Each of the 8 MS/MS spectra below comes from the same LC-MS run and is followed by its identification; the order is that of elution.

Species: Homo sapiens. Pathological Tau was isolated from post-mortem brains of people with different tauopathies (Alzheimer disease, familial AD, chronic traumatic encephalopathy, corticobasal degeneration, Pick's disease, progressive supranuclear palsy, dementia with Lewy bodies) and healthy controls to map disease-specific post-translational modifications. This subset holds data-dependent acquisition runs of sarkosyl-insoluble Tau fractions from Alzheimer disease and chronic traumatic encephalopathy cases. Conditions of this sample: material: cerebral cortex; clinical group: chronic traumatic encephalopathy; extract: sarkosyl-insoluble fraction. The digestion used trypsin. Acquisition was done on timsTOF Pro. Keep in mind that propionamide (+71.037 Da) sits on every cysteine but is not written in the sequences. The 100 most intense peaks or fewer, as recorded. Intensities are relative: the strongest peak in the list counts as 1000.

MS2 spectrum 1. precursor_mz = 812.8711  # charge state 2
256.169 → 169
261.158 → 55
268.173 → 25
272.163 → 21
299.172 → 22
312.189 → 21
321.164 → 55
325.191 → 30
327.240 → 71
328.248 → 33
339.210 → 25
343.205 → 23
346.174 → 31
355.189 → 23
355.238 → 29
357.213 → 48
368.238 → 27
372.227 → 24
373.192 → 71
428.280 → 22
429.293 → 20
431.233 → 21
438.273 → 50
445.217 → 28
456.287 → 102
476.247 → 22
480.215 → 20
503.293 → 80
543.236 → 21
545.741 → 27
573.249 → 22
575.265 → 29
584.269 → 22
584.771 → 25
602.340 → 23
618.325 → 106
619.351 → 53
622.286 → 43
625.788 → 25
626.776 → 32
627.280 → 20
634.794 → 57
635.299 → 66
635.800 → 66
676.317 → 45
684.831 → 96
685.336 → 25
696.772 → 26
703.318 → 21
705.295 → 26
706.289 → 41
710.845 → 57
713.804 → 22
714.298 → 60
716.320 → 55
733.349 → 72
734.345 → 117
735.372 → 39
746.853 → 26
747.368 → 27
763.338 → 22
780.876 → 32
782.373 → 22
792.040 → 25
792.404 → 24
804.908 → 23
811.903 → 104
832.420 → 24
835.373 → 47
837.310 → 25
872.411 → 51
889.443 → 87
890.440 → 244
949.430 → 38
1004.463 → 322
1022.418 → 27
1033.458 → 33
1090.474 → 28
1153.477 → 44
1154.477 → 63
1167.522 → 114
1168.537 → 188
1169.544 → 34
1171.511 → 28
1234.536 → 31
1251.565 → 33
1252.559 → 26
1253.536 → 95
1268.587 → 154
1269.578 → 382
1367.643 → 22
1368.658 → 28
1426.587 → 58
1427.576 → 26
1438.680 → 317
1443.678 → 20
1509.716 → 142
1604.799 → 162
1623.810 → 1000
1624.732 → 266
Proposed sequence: VVCVGM[Oxidation]NYVDHCK, probability 90%
Fragment annotation: y_2 = 321.164 | y_4 = 573.249 | y_6 = 835.373 | y_7 = 949.430 | y_9 = 1153.477 | y_10^2 = 626.776 | y_11 = 1426.587 | y_11^2 = 713.804 | y_12^2 = 763.338 | b_3 = 373.192 | b_6 = 676.317 | b_10 = 1167.522 | y_10-H2O = 1234.536 | y_11-NH3^2 = 705.295 | p-CH4SO^2 = 780.876 | p = 1624.732 | y_10^2 isotope = 627.280 | y_9 isotope = 1154.477

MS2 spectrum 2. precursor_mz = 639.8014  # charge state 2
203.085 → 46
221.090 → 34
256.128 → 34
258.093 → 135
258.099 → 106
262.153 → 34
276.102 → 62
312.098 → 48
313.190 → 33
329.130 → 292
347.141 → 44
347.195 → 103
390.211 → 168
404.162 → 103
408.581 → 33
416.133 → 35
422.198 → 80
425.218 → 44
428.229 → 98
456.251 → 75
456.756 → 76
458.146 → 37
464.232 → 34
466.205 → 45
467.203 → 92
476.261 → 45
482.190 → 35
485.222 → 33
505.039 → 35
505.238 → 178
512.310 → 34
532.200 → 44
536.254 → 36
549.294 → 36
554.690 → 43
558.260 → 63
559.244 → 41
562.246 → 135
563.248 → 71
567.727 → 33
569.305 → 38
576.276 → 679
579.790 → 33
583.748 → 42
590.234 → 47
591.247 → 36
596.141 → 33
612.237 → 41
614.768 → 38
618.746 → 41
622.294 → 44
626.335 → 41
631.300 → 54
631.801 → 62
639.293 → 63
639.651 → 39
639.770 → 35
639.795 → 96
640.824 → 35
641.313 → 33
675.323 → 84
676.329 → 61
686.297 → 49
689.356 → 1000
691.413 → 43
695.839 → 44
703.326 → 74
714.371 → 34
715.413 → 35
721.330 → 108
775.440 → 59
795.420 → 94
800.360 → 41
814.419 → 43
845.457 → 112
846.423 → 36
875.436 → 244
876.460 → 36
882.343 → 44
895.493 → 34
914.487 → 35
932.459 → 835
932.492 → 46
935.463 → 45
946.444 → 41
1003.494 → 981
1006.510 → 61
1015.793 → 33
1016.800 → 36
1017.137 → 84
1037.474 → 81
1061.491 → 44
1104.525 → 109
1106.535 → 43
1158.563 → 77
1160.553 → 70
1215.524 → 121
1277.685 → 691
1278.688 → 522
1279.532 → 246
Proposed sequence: CTAGWLADGSAR, probability 99%
Fragment annotation: y_4 = 390.211 | y_5 = 505.238 | y_6 = 576.276 | y_7 = 689.356 | y_8 = 875.436 | y_9 = 932.459 | y_10 = 1003.494 | y_11 = 1104.525 | b_2 = 276.102 | b_3 = 347.141 | b_4 = 404.162 | b_5 = 590.234 | b_6 = 703.326 | y_6-H2O = 558.260 | y_6-NH3 = 559.244 | b_2-H2O = 258.093 | b_3-H2O = 329.130 | a_5 = 562.246 | p^2 = 639.795 | internal-AGWL = 428.229 | a_5 isotope = 563.248

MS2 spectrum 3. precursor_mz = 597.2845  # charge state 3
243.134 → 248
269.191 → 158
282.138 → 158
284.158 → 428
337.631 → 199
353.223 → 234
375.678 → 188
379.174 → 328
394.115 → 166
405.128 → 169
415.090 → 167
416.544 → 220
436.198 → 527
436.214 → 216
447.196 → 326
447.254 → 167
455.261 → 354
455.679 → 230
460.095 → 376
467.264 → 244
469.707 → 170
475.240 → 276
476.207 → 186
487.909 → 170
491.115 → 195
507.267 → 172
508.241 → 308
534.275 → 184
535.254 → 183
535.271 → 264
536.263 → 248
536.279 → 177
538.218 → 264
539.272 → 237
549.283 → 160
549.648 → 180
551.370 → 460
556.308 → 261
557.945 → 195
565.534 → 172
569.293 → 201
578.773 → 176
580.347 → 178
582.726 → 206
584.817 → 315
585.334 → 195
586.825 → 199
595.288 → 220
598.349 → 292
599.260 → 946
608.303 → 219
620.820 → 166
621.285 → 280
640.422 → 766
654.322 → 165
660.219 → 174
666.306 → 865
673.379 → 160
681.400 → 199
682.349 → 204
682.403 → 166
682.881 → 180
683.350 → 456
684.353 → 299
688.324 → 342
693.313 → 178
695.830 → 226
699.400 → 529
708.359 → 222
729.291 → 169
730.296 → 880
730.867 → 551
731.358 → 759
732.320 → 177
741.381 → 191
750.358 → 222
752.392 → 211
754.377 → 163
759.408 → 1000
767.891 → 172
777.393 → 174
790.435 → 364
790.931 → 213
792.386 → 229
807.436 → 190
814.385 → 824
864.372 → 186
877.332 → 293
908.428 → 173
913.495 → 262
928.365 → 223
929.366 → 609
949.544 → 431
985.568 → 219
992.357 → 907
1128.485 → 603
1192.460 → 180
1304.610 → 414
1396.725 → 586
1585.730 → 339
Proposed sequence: TVVGQITVDM[Oxidation]MYGGM[Oxidation]R, probability 98%
Fragment annotation: y_3 = 379.174 | y_4 = 436.198 | y_5 = 599.260 | y_6 = 730.296 | y_7 = 877.332 | y_8 = 992.357 | y_10 = 1192.460 | b_7 = 699.400 | b_9 = 913.495 | y_8-CH4SO = 928.365 | b_5-H2O = 467.264 | b_6-H2O = 580.347 | b_7-H2O = 681.400 | b_7-H2O isotope = 682.403

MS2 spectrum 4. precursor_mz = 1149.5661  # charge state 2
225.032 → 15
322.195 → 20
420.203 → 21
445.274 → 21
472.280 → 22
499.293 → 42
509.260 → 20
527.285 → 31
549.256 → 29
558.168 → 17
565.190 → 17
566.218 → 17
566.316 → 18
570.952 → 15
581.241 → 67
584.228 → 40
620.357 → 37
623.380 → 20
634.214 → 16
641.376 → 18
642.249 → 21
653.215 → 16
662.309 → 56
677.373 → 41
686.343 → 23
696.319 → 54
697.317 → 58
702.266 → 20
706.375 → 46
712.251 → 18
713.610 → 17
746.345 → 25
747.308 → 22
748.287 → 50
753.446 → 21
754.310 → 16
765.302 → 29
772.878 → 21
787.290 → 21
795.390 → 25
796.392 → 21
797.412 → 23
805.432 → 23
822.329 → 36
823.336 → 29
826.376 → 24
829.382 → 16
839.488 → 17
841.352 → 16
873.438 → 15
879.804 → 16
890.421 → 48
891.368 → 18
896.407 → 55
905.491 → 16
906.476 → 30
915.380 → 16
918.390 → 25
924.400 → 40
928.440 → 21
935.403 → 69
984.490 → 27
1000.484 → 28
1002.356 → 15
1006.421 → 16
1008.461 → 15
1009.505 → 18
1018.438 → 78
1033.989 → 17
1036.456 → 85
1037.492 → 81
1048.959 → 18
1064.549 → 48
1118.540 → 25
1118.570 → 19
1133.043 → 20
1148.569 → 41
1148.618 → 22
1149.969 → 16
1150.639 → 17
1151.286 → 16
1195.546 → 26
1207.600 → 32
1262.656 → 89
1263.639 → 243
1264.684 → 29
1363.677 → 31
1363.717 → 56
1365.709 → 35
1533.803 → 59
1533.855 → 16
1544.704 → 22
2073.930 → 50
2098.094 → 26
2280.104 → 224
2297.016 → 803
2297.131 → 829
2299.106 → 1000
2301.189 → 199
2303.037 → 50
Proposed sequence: DGNDYSLGLTPTGVLVFEGDTK, probability 90%
Fragment annotation: y_4 = 420.203 | y_5 = 549.256 | y_6 = 696.319 | y_7 = 795.390 | y_10 = 1064.549 | y_12 = 1262.656 | y_13 = 1363.717 | y_15 = 1533.803 | b_5 = 565.190 | b_7 = 765.302 | b_8 = 822.329 | b_9 = 935.403 | b_10 = 1036.456 | b_6-H2O = 634.214 | b_7-H2O = 747.308 | b_7-NH3 = 748.287 | b_9-NH3 = 918.390 | b_10-H2O = 1018.438 | a_10 = 1008.461 | y_7 isotope = 796.392 | b_8 isotope = 823.336

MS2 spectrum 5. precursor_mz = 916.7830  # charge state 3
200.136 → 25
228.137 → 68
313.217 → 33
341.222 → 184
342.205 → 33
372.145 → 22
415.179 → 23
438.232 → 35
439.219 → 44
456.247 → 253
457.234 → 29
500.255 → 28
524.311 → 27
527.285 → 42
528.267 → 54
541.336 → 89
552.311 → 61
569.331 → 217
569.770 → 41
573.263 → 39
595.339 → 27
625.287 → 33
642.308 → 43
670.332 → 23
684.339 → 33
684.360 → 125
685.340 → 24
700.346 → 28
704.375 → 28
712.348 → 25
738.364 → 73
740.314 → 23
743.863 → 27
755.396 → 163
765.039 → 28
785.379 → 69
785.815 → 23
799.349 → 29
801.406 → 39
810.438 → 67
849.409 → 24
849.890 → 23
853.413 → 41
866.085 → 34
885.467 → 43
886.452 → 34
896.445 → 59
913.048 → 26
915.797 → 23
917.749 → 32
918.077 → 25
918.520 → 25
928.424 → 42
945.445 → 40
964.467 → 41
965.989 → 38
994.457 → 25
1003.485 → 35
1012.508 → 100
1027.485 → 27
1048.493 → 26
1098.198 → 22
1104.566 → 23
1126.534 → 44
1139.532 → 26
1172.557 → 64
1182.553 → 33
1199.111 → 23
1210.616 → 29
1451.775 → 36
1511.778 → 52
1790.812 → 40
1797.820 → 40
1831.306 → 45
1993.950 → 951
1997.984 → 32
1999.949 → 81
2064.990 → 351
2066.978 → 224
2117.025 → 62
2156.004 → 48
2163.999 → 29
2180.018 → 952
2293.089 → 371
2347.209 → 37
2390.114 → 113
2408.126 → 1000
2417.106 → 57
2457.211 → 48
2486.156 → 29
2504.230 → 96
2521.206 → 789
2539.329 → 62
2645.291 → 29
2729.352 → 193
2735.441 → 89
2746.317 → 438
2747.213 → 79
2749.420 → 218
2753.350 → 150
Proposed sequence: NLLDIDAPVTVCGDIHGQFFDLM[Oxidation]K, probability 90%
Fragment annotation: y_9^2 = 569.770 | y_12^2 = 712.348 | y_13^2 = 799.349 | y_15 = 1797.820 | y_17 = 1993.950 | y_18 = 2064.990 | y_19 = 2180.018 | y_20 = 2293.089 | y_21 = 2408.126 | y_22 = 2521.206 | b_2 = 228.137 | b_3 = 341.222 | b_4 = 456.247 | b_5 = 569.331 | b_6 = 684.360 | b_7 = 755.396 | y_21-H2O = 2390.114 | y_22-CH4SO = 2457.211 | y_22-NH3 = 2504.230 | b_4-H2O = 438.232 | b_4-NH3 = 439.219 | b_5-NH3 = 552.311 | b_7-NH3 = 738.364 | a_2 = 200.136 | a_5 = 541.336 | internal-LLD = 342.205

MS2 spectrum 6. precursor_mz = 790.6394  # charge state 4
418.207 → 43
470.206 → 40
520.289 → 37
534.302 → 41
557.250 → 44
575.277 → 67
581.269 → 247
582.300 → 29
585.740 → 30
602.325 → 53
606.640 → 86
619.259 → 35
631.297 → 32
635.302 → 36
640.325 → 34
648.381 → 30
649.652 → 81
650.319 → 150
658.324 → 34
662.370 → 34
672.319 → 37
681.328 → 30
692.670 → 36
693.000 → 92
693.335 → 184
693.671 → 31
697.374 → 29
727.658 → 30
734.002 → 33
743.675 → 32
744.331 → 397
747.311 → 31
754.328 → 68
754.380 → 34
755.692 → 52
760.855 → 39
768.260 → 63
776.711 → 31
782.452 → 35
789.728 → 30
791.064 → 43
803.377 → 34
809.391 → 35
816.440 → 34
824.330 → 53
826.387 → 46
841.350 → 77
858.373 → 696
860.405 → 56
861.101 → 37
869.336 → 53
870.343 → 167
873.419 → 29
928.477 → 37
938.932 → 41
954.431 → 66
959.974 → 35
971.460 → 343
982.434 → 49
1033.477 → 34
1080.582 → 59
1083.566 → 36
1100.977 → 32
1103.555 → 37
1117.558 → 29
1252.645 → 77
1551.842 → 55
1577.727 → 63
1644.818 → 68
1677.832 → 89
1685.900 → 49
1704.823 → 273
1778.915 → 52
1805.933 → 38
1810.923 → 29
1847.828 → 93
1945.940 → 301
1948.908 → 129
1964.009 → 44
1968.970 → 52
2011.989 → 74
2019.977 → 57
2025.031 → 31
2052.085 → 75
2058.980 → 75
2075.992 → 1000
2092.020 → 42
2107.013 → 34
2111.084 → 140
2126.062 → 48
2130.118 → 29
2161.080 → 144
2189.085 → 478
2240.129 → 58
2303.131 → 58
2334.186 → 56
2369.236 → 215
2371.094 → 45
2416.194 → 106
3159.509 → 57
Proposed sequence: LAQM[Oxidation]CGLHIVVHADELEELINYYQDR, probability 90%
Fragment annotation: y_3 = 418.207 | y_4 = 581.269 | y_5 = 744.331 | y_6 = 858.373 | y_7 = 971.460 | y_15^2 = 954.431 | b_11 = 1252.645 | b_15 = 1704.823 | b_16^3 = 606.640 | b_17^3 = 649.652 | b_18 = 2075.992 | b_18^3 = 692.670 | b_19 = 2189.085 | b_21 = 2416.194 | y_6-NH3 = 841.350 | b_18-CH4SO = 2011.989 | b_18-NH3 = 2058.980 | a_19 = 2161.080 | p = 3159.509

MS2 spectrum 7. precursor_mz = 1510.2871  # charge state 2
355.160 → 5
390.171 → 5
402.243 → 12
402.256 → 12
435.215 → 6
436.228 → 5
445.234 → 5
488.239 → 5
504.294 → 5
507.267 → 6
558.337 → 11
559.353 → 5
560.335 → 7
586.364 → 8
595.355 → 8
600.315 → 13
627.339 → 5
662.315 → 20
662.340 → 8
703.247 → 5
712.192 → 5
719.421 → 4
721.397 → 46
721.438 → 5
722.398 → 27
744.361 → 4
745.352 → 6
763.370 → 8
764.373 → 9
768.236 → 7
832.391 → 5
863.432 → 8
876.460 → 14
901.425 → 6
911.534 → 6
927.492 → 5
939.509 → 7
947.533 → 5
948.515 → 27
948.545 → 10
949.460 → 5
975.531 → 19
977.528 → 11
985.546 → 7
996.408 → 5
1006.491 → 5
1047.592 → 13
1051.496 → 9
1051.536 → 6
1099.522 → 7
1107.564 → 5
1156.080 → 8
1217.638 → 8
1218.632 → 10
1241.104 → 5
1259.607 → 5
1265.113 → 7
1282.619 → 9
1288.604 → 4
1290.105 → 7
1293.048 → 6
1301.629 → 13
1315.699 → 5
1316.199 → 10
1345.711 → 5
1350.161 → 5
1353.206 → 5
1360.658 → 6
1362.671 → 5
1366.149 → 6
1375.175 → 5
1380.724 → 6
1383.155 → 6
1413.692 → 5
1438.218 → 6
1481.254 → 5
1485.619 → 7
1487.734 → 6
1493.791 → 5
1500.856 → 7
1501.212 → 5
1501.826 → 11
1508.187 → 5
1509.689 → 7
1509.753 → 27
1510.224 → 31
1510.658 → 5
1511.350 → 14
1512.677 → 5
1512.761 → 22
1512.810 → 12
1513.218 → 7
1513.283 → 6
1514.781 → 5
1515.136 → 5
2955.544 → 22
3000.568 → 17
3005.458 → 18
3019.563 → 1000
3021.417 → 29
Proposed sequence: LM[Oxidation]EPIYLVEIQCPEQVVGGIYGVLNR, probability 90%
Fragment annotation: y_3 = 402.243 | y_5 = 558.337 | y_6 = 721.397 | y_9 = 948.515 | y_10 = 1047.592 | y_23^2 = 1315.699 | b_3 = 390.171 | b_5 = 600.315 | b_6 = 763.370 | b_7 = 876.460 | b_8 = 975.531 | b_10 = 1217.638 | b_11 = 1345.711 | b_6-H2O = 745.352 | a_8 = 947.533 | p = 3019.563 | y_6 isotope = 722.398 | b_10 isotope = 1218.632 | y_23^2 isotope = 1316.199

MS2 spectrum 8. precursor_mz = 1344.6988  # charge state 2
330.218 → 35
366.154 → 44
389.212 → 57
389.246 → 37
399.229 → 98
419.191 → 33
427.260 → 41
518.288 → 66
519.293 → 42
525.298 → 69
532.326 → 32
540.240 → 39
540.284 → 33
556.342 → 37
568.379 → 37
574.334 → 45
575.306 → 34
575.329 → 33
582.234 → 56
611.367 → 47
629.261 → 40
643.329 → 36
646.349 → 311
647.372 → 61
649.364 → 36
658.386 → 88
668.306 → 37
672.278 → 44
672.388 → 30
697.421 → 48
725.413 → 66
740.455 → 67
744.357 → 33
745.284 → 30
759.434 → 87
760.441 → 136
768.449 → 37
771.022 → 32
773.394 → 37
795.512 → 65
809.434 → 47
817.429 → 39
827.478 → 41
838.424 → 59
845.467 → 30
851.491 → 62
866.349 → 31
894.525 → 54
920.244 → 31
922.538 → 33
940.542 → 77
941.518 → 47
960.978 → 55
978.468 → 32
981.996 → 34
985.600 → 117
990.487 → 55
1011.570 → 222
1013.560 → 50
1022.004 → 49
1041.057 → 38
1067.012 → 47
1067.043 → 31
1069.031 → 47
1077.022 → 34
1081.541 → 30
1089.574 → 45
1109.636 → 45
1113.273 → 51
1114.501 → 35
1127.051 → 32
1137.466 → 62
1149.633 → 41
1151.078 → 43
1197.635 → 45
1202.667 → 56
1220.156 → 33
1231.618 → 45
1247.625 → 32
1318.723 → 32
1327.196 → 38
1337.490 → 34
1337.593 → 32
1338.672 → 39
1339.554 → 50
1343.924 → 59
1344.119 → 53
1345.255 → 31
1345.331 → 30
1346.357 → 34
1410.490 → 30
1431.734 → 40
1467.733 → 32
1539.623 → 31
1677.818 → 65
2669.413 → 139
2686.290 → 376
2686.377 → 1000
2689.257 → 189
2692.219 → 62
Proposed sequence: ILILDEATAAMDTETDLLIQETIR, probability 90%
Fragment annotation: y_3 = 389.246 | y_4 = 518.288 | y_5 = 646.349 | y_6 = 759.434 | y_8 = 985.600 | y_14 = 1677.818 | y_17^2 = 960.978 | y_22^2 = 1231.618 | b_5 = 568.379 | b_6 = 697.421 | b_7 = 768.449 | b_9 = 940.542 | b_10 = 1011.570 | b_8-H2O = 851.491 | a_7 = 740.455 | y_4 isotope = 519.293